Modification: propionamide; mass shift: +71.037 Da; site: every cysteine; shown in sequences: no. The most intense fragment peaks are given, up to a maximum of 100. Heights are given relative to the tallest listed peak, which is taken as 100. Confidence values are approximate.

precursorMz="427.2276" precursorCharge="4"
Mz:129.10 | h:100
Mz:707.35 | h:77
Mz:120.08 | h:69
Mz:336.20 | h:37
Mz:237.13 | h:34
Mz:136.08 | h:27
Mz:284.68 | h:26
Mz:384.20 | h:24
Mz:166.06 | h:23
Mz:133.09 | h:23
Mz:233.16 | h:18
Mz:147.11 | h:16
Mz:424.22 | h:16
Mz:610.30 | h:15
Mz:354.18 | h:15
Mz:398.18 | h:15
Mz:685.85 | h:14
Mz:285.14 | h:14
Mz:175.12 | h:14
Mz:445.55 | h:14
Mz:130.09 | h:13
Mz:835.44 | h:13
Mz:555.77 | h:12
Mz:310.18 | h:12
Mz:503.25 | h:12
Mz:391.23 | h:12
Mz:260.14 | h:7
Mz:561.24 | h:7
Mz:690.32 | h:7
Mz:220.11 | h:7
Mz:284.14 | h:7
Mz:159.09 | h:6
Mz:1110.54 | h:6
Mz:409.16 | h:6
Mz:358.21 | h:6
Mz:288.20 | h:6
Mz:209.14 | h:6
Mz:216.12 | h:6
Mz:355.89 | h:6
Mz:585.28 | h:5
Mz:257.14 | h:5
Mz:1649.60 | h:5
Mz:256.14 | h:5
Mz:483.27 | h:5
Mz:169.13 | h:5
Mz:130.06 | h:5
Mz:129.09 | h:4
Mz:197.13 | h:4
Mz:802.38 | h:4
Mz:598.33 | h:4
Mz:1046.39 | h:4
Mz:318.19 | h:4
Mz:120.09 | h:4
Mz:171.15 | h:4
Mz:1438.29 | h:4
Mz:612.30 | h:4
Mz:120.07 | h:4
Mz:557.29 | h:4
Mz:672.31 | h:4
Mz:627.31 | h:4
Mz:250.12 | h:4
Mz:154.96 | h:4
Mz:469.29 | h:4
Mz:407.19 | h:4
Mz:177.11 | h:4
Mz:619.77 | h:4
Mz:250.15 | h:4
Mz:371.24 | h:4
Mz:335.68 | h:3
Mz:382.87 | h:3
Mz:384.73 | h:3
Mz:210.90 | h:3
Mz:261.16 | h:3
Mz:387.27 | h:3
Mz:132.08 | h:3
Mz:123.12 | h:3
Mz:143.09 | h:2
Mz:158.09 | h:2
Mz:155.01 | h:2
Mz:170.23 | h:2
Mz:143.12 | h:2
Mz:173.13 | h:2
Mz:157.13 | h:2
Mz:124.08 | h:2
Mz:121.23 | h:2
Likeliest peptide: VVHFLGSMKPWNYK (0.99)
Error: +0.2 ppm | Share of listed intensity explained: 69% | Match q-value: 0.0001 | Protein match: Glycogenin-2 (GYG2, O15488) | Taxon: Homo sapiens | Residues whose order the peaks leave open: G6-M8
Fragment ions: y(1) at 147.11 | y(2) at 310.18 | y(3) at 424.22 | y(4) at 610.30 | y(5) at 707.35 | y(5)^2 at 354.18 | y(6) at 835.44 | y(9) at 1110.54 | y(9)^2 at 555.77 | y(11)^2 at 685.85 | y(12)^3 at 503.25 | b(3) at 336.20 | b(4) at 483.27 | y(1)-18 at 129.10 | y(1)-17 at 130.09 | y(3)-17 at 407.19 | y(5)-17 at 690.32 | b(3)-18 at 318.19 | a(2) at 171.15 | internal VH-28 at 209.14 | internal FL-28 at 233.16 | internal VH at 237.13 | internal PW-28 at 256.14 | internal HF-28 at 257.14 | internal MK at 260.14 | internal FL at 261.16 | internal PW at 284.14 | internal HF at 285.14 | internal VHF at 384.20 | internal PWN at 398.18 | internal PWNY at 561.24 | imm F at 120.08 | imm Y at 136.08 | imm W at 159.09

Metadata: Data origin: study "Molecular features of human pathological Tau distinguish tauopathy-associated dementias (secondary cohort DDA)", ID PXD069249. Sample organism: Homo sapiens. Sample conditions: material: brain tissue, Brodmann area 39; extract: sarkosyl-insoluble fraction; clinical group: progressive supranuclear palsy. The protease used was trypsin. The peptide ions were fragmented by HCD; the mass spectrometer was Q Exactive HF.